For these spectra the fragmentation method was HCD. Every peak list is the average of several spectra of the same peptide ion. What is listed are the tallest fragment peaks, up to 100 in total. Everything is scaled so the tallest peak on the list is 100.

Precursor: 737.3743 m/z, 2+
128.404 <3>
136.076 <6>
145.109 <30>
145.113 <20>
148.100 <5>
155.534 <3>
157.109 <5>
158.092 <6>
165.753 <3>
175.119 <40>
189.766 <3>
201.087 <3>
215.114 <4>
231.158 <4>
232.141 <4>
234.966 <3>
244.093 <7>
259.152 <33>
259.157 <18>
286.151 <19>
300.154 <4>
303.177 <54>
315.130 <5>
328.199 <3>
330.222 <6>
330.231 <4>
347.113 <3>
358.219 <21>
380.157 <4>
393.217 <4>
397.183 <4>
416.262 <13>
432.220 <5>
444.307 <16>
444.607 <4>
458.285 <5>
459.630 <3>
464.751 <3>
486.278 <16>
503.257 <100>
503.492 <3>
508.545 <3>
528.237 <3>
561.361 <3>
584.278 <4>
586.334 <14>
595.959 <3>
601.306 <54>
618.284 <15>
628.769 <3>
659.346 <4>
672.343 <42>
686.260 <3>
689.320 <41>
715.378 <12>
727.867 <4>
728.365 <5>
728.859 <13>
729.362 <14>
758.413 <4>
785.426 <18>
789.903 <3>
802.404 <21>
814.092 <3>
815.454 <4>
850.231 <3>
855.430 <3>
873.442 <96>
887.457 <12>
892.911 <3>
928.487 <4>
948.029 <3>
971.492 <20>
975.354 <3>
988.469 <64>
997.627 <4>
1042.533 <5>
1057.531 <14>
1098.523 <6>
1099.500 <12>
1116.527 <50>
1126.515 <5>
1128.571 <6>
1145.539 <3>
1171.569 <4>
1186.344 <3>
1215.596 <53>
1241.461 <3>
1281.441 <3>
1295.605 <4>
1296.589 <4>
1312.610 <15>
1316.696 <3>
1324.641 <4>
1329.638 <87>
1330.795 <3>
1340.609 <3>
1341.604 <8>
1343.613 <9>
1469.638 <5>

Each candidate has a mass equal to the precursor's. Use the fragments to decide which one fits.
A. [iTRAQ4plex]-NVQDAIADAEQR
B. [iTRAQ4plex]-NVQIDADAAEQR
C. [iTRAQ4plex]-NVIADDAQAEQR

A fits best. Counting the matched b and y ions gives 20 for A, 15 for B and 11 for C.

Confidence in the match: 99%
Interpreted peaks: 175.119 y1, 303.177 y2, 432.220 y3, 503.257 y4, 618.284 y5, 689.320 y6, 802.404 y7, 873.442 y8, 988.469 y9, 1116.527 y10, 1215.596 y11, 259.152 b1, 358.219 b2, 486.278 b3, 601.306 b4, 672.343 b5, 785.426 b6, 971.492 b8, 1042.533 b9, 1171.569 b10, 157.109 y1-H2O, 158.092 y1-NH3, 286.151 y2-NH3, 855.430 y8-H2O, 1098.523 y10-H2O, 1099.500 y10-NH3, 584.278 b4-NH3, 231.158 a1, 330.222 a2, 458.285 a3, 728.365 parent-H2O(2+), 728.859 parent-NH3(2+), 201.087 internal-AE, 244.093 internal-QD, 300.154 internal-DAI, 315.130 internal-QDA, 145.109 intact tag, 729.362 parent-NH3(2+)+i